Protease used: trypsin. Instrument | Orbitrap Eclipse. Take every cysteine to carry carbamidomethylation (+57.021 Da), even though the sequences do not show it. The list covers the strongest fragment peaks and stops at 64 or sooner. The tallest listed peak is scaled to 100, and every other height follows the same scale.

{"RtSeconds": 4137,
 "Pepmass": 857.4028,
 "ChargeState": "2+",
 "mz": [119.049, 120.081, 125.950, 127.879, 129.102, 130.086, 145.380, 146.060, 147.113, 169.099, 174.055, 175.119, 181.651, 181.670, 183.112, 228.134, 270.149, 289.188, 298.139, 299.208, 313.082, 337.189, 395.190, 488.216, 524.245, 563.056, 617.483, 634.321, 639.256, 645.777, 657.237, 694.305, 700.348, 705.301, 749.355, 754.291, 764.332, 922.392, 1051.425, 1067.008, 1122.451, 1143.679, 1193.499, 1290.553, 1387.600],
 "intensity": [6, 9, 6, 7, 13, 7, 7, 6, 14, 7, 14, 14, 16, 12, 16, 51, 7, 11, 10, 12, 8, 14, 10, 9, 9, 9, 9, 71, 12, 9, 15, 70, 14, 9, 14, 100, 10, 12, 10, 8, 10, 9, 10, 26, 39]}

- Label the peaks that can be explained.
  147.113: y1
337.189: y2
634.321: y5
749.355: y6
1122.451: y9
1193.499: y10
1290.553: y11
645.777: y11^2
1387.600: y12
694.305: y12^2
228.134: b3
129.102: y1-H2O
130.086: y1-NH3
169.099: int. PA
298.139: int. PAE
395.190: int. PPAE
488.216: int. PAEW(+3.99)
657.237: int. PAEEDD

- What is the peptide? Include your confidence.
  AGVVPPAEEDDPAEW(+3.99)K, probable, 90%